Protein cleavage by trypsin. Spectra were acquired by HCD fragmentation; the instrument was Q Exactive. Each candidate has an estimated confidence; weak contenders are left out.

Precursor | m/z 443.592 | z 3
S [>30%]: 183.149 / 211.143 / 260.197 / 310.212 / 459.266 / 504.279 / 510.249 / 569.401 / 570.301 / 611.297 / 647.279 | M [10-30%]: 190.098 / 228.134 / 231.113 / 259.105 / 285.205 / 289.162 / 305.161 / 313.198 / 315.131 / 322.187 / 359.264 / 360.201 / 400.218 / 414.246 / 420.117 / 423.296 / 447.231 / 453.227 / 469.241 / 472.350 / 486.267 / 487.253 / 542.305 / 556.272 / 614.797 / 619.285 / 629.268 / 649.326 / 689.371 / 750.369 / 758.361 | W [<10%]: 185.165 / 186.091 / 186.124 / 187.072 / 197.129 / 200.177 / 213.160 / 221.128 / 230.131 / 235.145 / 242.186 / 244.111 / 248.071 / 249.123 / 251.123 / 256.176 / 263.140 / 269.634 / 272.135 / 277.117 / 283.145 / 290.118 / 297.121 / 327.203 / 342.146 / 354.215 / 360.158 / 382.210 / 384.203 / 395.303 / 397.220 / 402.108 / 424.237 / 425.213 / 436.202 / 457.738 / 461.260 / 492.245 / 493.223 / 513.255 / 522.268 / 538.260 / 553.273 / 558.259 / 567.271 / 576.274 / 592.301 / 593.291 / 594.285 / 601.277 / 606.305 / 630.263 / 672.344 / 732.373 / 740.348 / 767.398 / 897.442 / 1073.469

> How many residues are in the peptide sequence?
12 amino acid residues.

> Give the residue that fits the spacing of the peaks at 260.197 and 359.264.
It works out to 99.067, which fits valine (V) (residue mass 99.068).

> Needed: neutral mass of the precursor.
Mass (neutral) 1327.754 Da, computed as (m/z − 1.00728) × 3.

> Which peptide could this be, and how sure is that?
KVGDSC(cam)IPLVLK
Probability: 99%
Competing matches: nothing close

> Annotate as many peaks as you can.
* 211.143 = b2-NH3
* 569.401 = y5
* 310.212 = int(PLV)
* 260.197 = y2
* 647.279 = b6
* 359.264 = y3
* 400.218 = b4
* 472.350 = y4
* 619.285 = a6
* 285.205 = y5++
* 420.117 = int(GDSC(cam))
* 423.296 = int(IPLV)
* 629.268 = b6-H2O
* 469.241 = b5-H2O
* 487.253 = b5
* 200.177 = a2
* 382.210 = b4-H2O
* 242.186 = y2-H2O
Apparently also in the isolation window: RVGEQFTGMFR (3+), giving b2 256.176, b3 313.198, y2 322.187, y3 453.227, y4 510.249, b5 570.301, y5 611.297, y6 758.361